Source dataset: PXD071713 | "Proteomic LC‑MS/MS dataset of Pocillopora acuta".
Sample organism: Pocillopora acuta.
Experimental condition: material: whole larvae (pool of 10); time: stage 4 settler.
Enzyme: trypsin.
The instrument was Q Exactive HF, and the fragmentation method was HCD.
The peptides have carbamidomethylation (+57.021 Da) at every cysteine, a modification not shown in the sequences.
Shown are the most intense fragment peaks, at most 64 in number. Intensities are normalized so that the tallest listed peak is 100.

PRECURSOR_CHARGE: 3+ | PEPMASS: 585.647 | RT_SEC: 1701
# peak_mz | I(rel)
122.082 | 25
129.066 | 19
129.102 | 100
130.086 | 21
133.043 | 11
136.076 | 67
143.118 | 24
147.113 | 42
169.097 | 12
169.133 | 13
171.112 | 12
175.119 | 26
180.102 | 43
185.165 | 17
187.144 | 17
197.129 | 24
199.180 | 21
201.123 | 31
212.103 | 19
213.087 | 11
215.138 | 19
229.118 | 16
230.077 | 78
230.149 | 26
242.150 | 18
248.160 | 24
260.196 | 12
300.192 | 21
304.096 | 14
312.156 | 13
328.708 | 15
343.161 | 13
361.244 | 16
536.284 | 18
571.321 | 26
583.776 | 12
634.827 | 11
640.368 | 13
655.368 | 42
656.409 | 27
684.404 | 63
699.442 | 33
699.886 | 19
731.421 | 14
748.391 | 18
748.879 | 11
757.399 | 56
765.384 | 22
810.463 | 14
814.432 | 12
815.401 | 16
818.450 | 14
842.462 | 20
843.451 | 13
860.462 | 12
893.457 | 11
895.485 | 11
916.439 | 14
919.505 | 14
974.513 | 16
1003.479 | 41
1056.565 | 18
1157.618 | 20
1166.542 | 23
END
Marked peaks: 147.113 [y1 +K], 248.160 [y2 +T], 361.244 [y3 +I], 731.421 [y6 +IQE], 818.450 [y7 +S], 919.505 [y8 +T], 1056.565 [y9 +H], 1157.618 [y10 +T], 699.886 [y12++ +LQ], 757.399 [y13++ +D], 842.462 [y15++ +GI], 129.066 [b2 +AG], 242.150 [b3 +I], 129.102 [y1-H2O], 130.086 [y1-NH3], 230.149 [y2-H2O], 634.827 [y11-NH3++], 748.391 [y13-H2O++], 748.879 [y13-NH3++]
Assignment: AGIDLQTHTSIQEITK
Confidence: 99%
PTMs: none
Calculated monoisotopic mass: 1753.9210 Da
Explained intensity: 32%
Backbone bonds with an ion: 12 of 15
Likely interfering peptide: LM(+15.99)DTLYSTCPHFVR (3+, m/z 585.94): 175.119 [y1], 655.368 [y5], 815.401 [y6], 1003.479 [y8], 1166.542 [y9]